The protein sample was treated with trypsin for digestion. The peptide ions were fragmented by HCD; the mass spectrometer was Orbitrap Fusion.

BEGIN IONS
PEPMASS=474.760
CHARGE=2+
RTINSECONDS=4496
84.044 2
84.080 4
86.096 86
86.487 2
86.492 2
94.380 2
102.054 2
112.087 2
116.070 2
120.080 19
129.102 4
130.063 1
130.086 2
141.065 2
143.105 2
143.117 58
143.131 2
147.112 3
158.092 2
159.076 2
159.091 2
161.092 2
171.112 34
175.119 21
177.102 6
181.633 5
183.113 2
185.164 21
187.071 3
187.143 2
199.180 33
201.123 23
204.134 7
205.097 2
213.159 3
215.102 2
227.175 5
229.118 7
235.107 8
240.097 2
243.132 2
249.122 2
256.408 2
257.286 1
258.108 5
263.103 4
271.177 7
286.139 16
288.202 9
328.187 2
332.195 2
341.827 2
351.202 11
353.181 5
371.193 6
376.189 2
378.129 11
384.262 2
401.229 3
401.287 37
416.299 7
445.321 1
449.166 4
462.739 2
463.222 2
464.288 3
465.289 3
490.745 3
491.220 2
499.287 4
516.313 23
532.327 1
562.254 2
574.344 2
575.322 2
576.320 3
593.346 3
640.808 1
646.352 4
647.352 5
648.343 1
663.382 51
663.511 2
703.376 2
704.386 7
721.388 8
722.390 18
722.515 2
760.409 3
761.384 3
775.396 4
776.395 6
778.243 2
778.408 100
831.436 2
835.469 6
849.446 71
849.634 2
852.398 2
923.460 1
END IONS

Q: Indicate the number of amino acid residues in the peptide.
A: It contains 8 residues.

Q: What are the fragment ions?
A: Imm-L/I = 86.10; Imm-R-NH3 = 112.09; Imm-F = 120.08; a2 = 143.12; y1-NH3 = 158.09; AD-CO internal = 159.08; b2 = 171.11; y1 = 175.12; AD internal = 187.07; IL-CO internal = 199.18; DI-CO internal = 201.12; IL internal = 227.18; DI internal = 229.12; DF-CO internal = 235.11; DF internal = 263.10; y2-NH3 = 271.18; b3 = 286.14; y2 = 288.20; y5++ = 332.20; FDI internal = 376.19; DFD internal = 378.13; y3-NH3 = 384.26; y3 = 401.29; ADFD internal = 449.17; y4-NH3 = 499.29; y4 = 516.31; y5-NH3 = 646.35; y5 = 663.38; y6-NH3 = 761.38; y6 = 778.41; y7-H2O = 831.44; y7 = 849.45

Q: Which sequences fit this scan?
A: VADFDILR (99%)